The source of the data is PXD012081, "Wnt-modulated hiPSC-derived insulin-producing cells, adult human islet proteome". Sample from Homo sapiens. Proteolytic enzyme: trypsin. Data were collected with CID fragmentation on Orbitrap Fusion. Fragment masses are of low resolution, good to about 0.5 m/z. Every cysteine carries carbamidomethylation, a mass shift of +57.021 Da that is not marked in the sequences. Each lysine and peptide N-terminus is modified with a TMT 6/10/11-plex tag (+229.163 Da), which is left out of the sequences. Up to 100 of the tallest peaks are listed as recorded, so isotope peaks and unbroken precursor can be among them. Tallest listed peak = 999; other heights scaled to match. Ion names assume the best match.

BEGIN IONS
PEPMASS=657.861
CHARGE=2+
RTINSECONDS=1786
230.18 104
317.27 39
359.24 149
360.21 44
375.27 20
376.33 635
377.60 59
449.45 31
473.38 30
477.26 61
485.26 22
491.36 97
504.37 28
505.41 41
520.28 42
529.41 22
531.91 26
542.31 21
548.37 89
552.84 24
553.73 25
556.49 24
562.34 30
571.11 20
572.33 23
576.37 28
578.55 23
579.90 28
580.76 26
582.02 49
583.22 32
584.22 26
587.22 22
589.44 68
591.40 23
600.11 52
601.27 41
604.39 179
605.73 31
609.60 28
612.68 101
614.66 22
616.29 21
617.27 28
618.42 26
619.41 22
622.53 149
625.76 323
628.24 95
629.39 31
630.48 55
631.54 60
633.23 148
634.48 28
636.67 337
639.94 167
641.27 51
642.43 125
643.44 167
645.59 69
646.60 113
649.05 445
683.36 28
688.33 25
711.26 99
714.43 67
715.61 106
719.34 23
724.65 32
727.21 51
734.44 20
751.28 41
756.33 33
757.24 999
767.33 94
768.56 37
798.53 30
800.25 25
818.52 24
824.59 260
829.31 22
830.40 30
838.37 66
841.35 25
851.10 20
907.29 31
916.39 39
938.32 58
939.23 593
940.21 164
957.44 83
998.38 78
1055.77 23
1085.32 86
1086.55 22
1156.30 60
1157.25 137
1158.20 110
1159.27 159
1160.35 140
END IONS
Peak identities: y1 (376.33), y2 (491.36), y3 (604.39), y4 (767.33), b1 (317.27), b2 (477.26), b3 (548.37), b4 (711.26), b5 (824.59), b6 (939.23), y1-NH3 (359.24), y2-H2O (473.38), a3 (520.28), p-H2O²⁺ (649.05), y1-NH3 iso1 (360.21), b6 iso1 (940.21)
Likeliest peptide: SCAYLDK
Confidence: firm
Molecular formula: C52[13C]8H97N11[15N]2O17S
Organism: Homo sapiens
Measured neutral mass: 1313.707 Da